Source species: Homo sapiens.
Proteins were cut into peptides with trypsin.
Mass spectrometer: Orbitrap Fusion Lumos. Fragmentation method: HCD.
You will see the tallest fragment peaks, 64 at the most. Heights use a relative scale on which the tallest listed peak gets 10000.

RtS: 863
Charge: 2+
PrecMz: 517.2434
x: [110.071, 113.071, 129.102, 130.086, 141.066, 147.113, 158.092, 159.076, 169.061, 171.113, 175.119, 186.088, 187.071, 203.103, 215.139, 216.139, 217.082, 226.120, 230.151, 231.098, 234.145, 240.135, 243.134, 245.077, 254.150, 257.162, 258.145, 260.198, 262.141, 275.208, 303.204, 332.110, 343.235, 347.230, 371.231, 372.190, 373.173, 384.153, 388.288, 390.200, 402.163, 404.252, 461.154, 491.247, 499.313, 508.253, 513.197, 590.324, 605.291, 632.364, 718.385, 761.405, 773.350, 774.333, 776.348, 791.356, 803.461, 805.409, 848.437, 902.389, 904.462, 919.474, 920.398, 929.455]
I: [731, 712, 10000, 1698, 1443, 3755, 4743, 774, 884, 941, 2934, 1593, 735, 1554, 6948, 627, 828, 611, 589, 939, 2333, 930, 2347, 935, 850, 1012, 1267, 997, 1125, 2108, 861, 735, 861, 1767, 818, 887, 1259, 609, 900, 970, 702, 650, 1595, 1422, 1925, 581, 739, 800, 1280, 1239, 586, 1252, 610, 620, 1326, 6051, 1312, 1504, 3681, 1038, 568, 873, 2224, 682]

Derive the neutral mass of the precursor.
1032.472 Da. Working: subtract the proton mass 1.00728 from the m/z, then multiply by 2.

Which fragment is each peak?
y1 (147.113) | y2 (262.141) | y3 (390.200) | y4 (491.247) | y5 (605.291) | y7 (791.356) | y8 (920.398) | b2 (243.134) | y1-H2O (129.102) | y1-NH3 (130.086) | y3-H2O (372.190) | y3-NH3 (373.173) | y7-H2O (773.350) | y7-NH3 (774.333) | y8-H2O (902.389) | a2 (215.139) | internal GENT (402.163)

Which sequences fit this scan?
LEGENTQDK
Probability correct: 0.99

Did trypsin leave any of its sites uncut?
There are none.

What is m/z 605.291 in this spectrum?
Peak m/z 605.291 -> y5: the last 5 residues (NTQDK), charge 1+.

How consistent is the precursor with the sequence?
Since the calculated m/z is 517.2435, the error works out to -0.1 ppm.

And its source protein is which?
Staphylococcal nuclease domain-containing protein 1 (SND1, Q7KZF4), residues 378 to 386.